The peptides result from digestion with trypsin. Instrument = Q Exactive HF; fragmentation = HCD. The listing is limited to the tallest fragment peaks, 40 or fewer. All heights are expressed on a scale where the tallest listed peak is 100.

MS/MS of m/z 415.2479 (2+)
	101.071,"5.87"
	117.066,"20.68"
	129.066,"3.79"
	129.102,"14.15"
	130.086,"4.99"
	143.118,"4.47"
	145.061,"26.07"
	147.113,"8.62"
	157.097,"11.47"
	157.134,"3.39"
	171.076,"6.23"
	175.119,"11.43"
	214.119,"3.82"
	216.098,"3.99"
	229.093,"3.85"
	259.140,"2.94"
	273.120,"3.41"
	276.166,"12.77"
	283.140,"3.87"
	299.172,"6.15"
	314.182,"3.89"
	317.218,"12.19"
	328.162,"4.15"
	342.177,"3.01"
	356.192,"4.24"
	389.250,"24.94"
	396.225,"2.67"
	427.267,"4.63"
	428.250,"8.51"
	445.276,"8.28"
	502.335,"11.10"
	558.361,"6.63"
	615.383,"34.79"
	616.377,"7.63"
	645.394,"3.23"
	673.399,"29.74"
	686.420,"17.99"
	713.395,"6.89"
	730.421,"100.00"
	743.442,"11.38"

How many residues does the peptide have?
The peptide is 8 residues long.

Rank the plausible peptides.
* VGGNIITR | confident, 99%

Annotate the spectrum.
129.102 a(2), 157.097 b(2), 175.119 y(1), 214.119 b(3), 229.093 int. GGN, 259.140 y(2)-NH3, 276.166 y(2), 328.162 b(4), 342.177 int. GGNI, 389.250 y(3), 502.335 y(4), 616.377 y(5), 673.399 y(6), 713.395 y(7)-NH3, 730.421 y(7)

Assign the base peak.
The signal at m/z 730.421 corresponds to y(7), namely the last 7 residues (GGNIITR), charge 1+.

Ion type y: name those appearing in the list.
y1, y2, y3, y4, y5, y6 and y7.

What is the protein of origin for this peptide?
Protoporphyrinogen oxidase 1, chloroplastic (PPOX1, P55826, Arabidopsis thaliana), residues 95 to 102 (other genes whose proteins hold it: 1).